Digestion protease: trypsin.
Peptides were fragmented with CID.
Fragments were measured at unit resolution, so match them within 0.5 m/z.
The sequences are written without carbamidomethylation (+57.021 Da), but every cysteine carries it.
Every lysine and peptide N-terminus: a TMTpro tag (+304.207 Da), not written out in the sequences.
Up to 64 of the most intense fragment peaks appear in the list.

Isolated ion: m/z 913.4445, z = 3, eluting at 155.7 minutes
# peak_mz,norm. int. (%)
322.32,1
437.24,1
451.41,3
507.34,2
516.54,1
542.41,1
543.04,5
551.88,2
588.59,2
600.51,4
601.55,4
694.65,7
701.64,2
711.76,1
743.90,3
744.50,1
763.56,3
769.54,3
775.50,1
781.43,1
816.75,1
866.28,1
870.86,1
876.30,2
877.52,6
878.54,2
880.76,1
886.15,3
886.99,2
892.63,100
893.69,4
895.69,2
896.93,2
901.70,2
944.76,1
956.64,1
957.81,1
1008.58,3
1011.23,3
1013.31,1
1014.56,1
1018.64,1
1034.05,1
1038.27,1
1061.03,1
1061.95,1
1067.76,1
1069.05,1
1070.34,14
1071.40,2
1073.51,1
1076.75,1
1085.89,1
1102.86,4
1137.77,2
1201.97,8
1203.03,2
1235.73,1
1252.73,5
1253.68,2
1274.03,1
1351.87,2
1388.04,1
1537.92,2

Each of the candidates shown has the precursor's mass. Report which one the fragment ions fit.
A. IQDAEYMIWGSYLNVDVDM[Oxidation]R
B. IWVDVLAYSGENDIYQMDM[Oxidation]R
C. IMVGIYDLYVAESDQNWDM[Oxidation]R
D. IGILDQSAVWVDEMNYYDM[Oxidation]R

Choice D, IGILDQSAVWVDEMNYYDM[Oxidation]R. b and y ions matched in the spectrum: 2 for A, 10 for B, 3 for C and 18 for D.

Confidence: secure
Peak assignments: {"b3": 588.59, "y4": 600.51, "b9++": 601.55, "b10++": 694.65, "y5": 763.56, "y11++": 769.54, "y6": 877.52, "y6 isotope": 878.54, "y7": 1008.58, "b16++": 1070.34, "b8": 1102.86, "b9": 1201.97, "b9 isotope": 1203.03, "y9": 1252.73, "y9 isotope": 1253.68, "b10": 1388.04}